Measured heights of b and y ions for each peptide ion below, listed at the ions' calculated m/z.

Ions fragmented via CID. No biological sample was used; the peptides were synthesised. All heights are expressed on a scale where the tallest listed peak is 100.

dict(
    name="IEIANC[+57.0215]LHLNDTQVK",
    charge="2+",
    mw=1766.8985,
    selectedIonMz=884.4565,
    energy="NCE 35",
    peakList=[(356.218,8,"b3"),(374.240,3,"y3"),(427.255,4,"b4"),(475.287,57,"y4"),(476.239,6,"b8^2"),(477.754,1,"y8^2"),(541.298,4,"b5"),(590.314,14,"y5"),(614.311,4,"y10^2"),(647.316,2,"b11^2"),(671.333,27,"y11^2"),(697.840,7,"b12^2"),(701.329,8,"b6"),(704.357,49,"y6"),(706.851,46,"y12^2"),(761.870,9,"b13^2"),(763.393,100,"y13^2"),(811.404,14,"b14^2"),(814.413,6,"b7"),(817.441,64,"y7"),(827.914,17,"y14^2"),(951.472,40,"b8"),(954.500,94,"y8"),(1064.556,42,"b9"),(1067.584,42,"y9"),(1178.599,18,"b10"),(1227.615,30,"y10"),(1293.626,82,"b11"),(1341.658,33,"y11"),(1394.673,9,"b12"),(1412.695,18,"y12"),(1522.732,16,"b13"),(1525.779,6,"y13"),(1621.800,16,"b14")]
)

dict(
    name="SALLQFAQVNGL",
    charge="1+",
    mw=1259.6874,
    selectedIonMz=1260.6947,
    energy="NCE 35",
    peakList=[(513.303,3,"b5"),(530.293,5,"y5"),(601.330,6,"y6"),(660.372,7,"b6"),(731.409,18,"b7"),(748.399,9,"y7"),(859.467,26,"b8"),(876.457,7,"y8"),(958.536,100,"b9"),(989.541,6,"y9"),(1072.579,29,"b10"),(1102.625,4,"y10"),(1129.600,25,"b11")]
)

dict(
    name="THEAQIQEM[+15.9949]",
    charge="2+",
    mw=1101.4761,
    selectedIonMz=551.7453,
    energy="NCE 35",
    peakList=[(166.053,16,"y1"),(239.114,7,"b2"),(295.096,36,"y2"),(340.672,1,"b6^2"),(368.156,5,"b3"),(404.701,28,"b7^2"),(423.154,51,"y3"),(439.194,10,"b4"),(469.222,19,"b8^2"),(501.221,3,"y8^2"),(536.238,39,"y4"),(567.252,39,"b5"),(664.297,7,"y5"),(680.336,99,"b6"),(735.334,3,"y6"),(808.395,100,"b7"),(864.377,4,"y7"),(937.437,57,"b8")]
)

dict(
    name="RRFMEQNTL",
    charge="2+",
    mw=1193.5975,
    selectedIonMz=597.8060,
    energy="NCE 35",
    peakList=[(233.150,13,"y2"),(296.163,13,"b4^2"),(313.210,20,"b2"),(347.193,27,"y3"),(360.684,47,"b5^2"),(424.713,40,"b6^2"),(460.278,7,"b3"),(475.251,13,"y4"),(481.735,53,"b7^2"),(532.259,100,"b8^2"),(591.318,13,"b4"),(720.361,47,"b5"),(1038.504,7,"y8")]
)

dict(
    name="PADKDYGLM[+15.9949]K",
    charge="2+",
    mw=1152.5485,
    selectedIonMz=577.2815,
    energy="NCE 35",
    peakList=[(169.097,4,"b2"),(284.124,29,"b3"),(294.148,13,"y2"),(407.232,4,"y3"),(412.219,21,"b4"),(430.711,4,"b8^2"),(435.723,6,"y7^2"),(464.254,17,"y4"),(493.237,36,"y8^2"),(504.229,12,"b9^2"),(527.246,58,"b5"),(528.755,38,"y9^2"),(627.317,100,"y5"),(690.309,14,"b6"),(742.344,53,"y6"),(747.331,4,"b7"),(860.415,28,"b8"),(870.439,30,"y7"),(985.466,40,"y8"),(1007.450,24,"b9"),(1056.503,12,"y9")]
)

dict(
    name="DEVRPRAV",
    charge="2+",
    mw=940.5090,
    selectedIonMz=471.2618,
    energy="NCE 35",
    peakList=[(189.123,2,"y2"),(245.077,8,"b2"),(299.693,16,"y5^2"),(344.145,1,"b3"),(349.227,100,"y6^2"),(377.204,11,"b6^2"),(412.722,5,"b7^2"),(413.748,67,"y7^2"),(442.277,19,"y4"),(500.246,6,"b4"),(598.378,3,"y5")]
)

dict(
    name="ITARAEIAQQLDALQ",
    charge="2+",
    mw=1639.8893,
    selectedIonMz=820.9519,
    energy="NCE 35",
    peakList=[(260.160,8,"y2"),(331.198,3,"y3"),(413.743,3,"b8^2"),(442.277,4,"b4"),(446.225,7,"y4"),(513.314,4,"b5"),(541.801,8,"b10^2"),(559.309,9,"y5"),(598.343,4,"b11^2"),(642.357,20,"b6"),(655.857,14,"b12^2"),(678.367,4,"y12^2"),(687.367,18,"y6"),(691.375,97,"b13^2"),(713.886,5,"y13^2"),(747.917,100,"b14^2"),(755.441,52,"b7"),(826.478,19,"b8"),(886.463,23,"y8"),(954.537,38,"b9"),(999.547,9,"y9"),(1082.595,27,"b10"),(1128.589,2,"y10"),(1195.679,34,"b11"),(1199.627,2,"y11"),(1310.706,20,"b12"),(1381.743,35,"b13"),(1494.828,30,"b14")]
)

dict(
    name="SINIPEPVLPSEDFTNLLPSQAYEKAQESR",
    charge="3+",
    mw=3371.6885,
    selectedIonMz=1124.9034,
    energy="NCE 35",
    peakList=[(428.250,38,"b4"),(1205.580,88,"y21^2"),(1262.122,38,"y22^2"),(1360.182,100,"y24^2"),(1424.704,12,"y25^2")]
)

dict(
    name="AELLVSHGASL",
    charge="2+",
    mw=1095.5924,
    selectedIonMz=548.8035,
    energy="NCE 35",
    peakList=[(201.087,13,"b2"),(219.134,42,"y2"),(314.171,15,"b3"),(347.193,1,"y4"),(427.255,14,"b4"),(439.740,9,"b9^2"),(448.764,11,"y9^2"),(483.256,36,"b10^2"),(484.251,15,"y5"),(526.324,25,"b5"),(571.283,31,"y6"),(613.356,2,"b6"),(670.352,29,"y7"),(750.414,5,"b7"),(783.436,16,"y8"),(807.436,1,"b8"),(878.473,100,"b9"),(896.520,16,"y9"),(965.505,23,"b10")]
)

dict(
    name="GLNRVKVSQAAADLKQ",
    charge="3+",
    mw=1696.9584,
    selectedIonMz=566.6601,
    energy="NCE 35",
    peakList=[(275.171,3,"y2"),(384.248,4,"b7^2"),(388.255,31,"y3"),(427.764,2,"b8^2"),(441.257,2,"b4"),(491.793,4,"b9^2"),(503.282,2,"y4"),(527.312,8,"b10^2"),(540.325,8,"b5"),(574.320,2,"y5"),(598.349,5,"b12^2"),(629.362,1,"y12^2"),(645.357,7,"y6"),(655.862,73,"b13^2"),(668.420,8,"b6"),(712.404,37,"b14^2"),(716.394,7,"y7"),(764.434,1,"y14^2"),(767.489,11,"b7"),(776.452,100,"b15^2"),(854.521,2,"b8"),(931.484,3,"y9"),(982.579,2,"b9")]
)

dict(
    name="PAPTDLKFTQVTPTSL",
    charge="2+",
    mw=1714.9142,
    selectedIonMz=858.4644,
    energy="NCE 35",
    peakList=[(320.182,1,"y3"),(367.198,2,"b4"),(417.234,56,"y4"),(435.740,2,"b8^2"),(482.225,12,"b5"),(486.263,2,"b9^2"),(518.282,41,"y5"),(561.314,2,"y10^2"),(595.309,9,"b6"),(617.350,6,"y6"),(617.856,4,"y11^2"),(650.351,4,"b12^2"),(698.877,4,"b13^2"),(723.404,12,"b7"),(725.893,2,"y13^2"),(745.409,16,"y7"),(749.401,16,"b14^2"),(774.419,94,"y14^2"),(792.917,31,"b15^2"),(809.938,6,"y15^2"),(846.457,7,"y8"),(870.472,5,"b8"),(971.520,16,"b9"),(993.525,8,"y9"),(1099.578,14,"b10"),(1121.620,14,"y10"),(1198.647,60,"b11"),(1234.704,22,"y11"),(1299.694,100,"b12"),(1349.731,4,"y12"),(1450.779,2,"y13"),(1547.832,7,"y14")]
)

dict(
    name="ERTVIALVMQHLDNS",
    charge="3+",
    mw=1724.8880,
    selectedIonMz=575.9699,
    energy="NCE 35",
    peakList=[(220.093,5,"y2"),(300.179,2,"b5^2"),(335.120,2,"y3"),(335.698,3,"b6^2"),(392.240,9,"b7^2"),(422.685,2,"y7^2"),(441.774,23,"b8^2"),(448.204,2,"y4"),(472.219,3,"y8^2"),(486.267,2,"b4"),(507.294,10,"b9^2"),(528.761,2,"y9^2"),(564.279,49,"y10^2"),(585.263,2,"y5"),(599.351,2,"b5"),(639.853,8,"b11^2"),(670.388,6,"b6"),(696.395,22,"b12^2"),(713.321,4,"y6"),(753.909,100,"b13^2"),(783.472,12,"b7"),(810.930,54,"b14^2"),(844.362,8,"y7"),(882.541,6,"b8"),(943.430,6,"y8")]
)

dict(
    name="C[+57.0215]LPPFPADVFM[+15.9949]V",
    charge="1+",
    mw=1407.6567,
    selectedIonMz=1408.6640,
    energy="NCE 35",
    peakList=[(794.375,10,"y7"),(898.413,1,"b8"),(941.444,2,"y8"),(997.481,5,"b9"),(1038.496,2,"y9"),(1135.549,100,"y10"),(1144.550,4,"b10"),(1291.585,6,"b11")]
)

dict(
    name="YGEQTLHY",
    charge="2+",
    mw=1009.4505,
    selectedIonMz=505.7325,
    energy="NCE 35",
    peakList=[(182.081,100,"y1"),(221.092,29,"b2"),(319.140,28,"y2"),(331.169,1,"y5^2"),(350.135,25,"b3"),(395.690,6,"y6^2"),(415.196,43,"b7^2"),(424.201,33,"y7^2"),(432.224,37,"y3"),(478.193,27,"b4"),(533.272,41,"y4"),(579.241,14,"b5"),(661.330,38,"y5"),(692.325,4,"b6"),(790.373,34,"y6"),(829.384,97,"b7"),(847.394,43,"y7")]
)